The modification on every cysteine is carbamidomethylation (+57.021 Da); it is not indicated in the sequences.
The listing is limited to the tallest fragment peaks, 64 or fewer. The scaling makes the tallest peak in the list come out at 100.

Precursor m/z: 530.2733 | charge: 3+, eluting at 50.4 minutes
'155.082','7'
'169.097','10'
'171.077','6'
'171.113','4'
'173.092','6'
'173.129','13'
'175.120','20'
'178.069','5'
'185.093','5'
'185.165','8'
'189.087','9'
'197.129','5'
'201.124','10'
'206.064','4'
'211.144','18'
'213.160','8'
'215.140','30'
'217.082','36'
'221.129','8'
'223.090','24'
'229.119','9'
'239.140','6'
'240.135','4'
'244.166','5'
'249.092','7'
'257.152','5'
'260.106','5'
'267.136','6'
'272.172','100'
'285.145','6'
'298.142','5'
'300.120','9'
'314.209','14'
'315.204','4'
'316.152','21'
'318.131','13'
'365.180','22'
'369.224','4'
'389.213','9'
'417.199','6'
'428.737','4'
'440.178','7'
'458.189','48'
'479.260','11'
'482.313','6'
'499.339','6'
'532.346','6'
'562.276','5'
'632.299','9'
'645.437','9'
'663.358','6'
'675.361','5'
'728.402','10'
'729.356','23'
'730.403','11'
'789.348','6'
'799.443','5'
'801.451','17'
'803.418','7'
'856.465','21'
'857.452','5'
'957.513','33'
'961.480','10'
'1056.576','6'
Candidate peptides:
1. (ac)-IEM(ox)TVTGANDRPVK - 0.75
Observed mass: 1587.798 Da
Annotation: y9 957.513, y8 856.465, y9(2+) 479.260, y6 728.402, b5 632.299, y4 499.339, b2 285.145, y4-NH3 482.313, b2-H2O 267.136, y10 1056.576, a2 257.152, y7 799.443, y8(2+) 428.737

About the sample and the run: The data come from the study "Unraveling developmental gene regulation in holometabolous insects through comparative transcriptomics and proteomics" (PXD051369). The sample was obtained from Bombyx mori. Experimental condition: material: whole animal; time: pupa, day 3 post-pupation; stage: pupa. The protease here was trypsin. Tandem mass spectra were obtained on Orbitrap Exploris 480 by means of HCD fragmentation.